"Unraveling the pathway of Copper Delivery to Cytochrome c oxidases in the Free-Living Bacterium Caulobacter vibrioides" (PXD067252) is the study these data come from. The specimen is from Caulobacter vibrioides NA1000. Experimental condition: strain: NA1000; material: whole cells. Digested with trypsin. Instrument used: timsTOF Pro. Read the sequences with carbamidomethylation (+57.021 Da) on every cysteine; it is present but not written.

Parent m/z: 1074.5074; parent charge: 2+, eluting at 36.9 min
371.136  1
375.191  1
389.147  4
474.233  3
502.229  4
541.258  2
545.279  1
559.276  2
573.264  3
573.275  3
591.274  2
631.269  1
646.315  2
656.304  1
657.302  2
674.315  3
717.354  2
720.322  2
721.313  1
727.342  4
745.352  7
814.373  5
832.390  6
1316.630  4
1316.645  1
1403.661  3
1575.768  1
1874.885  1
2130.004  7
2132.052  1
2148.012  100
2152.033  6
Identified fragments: 371.136 b(3)-H2O, 375.191 y(3), 389.147 b(3), 474.233 a(4), 502.229 b(4), 573.264 b(5), 591.274 y(5), 646.315 a(6), 656.304 b(6)-H2O, 674.315 b(6), 717.354 a(7), 720.322 y(6), 727.342 b(7)-H2O, 745.352 b(7), 814.373 b(8)-H2O, 832.390 b(8), 1316.630 y(12), 1403.661 y(13), 1575.768 y(15), 1874.885 y(18), 2148.012 precursor
Likeliest peptide: WSDIATASPESGLIESEEAR, 99%
Modifications: none
Chemical formula: C91H142N24O36
Precursor error: -0.7 ppm
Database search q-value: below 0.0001
Species: Caulobacter vibrioides
Residues whose order the peaks leave open: W1-S2, P9-I14, S16-E17, E18-R20